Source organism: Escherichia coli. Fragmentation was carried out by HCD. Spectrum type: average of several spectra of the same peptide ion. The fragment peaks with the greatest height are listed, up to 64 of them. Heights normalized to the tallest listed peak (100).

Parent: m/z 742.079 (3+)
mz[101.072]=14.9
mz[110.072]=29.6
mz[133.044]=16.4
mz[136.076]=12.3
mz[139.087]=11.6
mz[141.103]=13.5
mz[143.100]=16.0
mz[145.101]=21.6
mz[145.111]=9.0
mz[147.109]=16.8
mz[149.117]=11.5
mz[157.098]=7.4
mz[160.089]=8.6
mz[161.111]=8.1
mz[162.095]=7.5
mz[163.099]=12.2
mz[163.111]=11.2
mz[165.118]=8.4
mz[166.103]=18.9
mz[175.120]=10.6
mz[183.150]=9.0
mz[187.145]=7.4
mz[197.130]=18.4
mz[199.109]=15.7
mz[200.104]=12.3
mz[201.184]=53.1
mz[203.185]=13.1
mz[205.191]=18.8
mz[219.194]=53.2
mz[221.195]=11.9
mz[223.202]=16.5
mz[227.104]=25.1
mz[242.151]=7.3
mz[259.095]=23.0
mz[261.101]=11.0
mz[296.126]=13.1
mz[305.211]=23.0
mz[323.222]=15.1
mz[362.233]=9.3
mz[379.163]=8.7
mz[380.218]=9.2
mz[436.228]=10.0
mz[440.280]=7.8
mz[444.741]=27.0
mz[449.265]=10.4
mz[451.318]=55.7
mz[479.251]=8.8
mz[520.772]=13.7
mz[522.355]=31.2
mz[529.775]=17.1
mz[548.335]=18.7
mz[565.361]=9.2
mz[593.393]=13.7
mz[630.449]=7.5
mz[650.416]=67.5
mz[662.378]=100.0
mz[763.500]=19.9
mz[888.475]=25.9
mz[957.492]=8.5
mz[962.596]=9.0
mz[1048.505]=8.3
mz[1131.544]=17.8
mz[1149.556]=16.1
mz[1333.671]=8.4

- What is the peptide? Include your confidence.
  [+304.2054]-GSVNPEC[+57.0215]TLAQLGAAK[+304.2054] 99%

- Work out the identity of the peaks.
    662.378 b4
  650.416 y4
  451.318 y1
  522.355 y2
  888.475 b6
  305.211 tag ion
  763.500 y5
  548.335 b3
  1131.544 b8-H2O
  133.044 Imm-C(cam)
  1149.556 b8
  101.072 Imm-Q
  593.393 y3
  200.104 GAA internal
  449.265 b2
  362.233 b1
  962.596 y7
  1333.671 b10
  1048.505 b7
  242.151 LGA internal

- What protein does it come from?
  Isocitrate lyase (aceA, P0A9G6), residues 37 to 52.

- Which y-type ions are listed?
  y1, y2, y3, y4, y5 and y7.

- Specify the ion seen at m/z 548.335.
  For m/z 548.335, the assignment is b3: the first 3 residues (GSV), charge 1+.

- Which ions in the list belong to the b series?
  b1, b2, b3, b4, b6, b7, b8 and b10.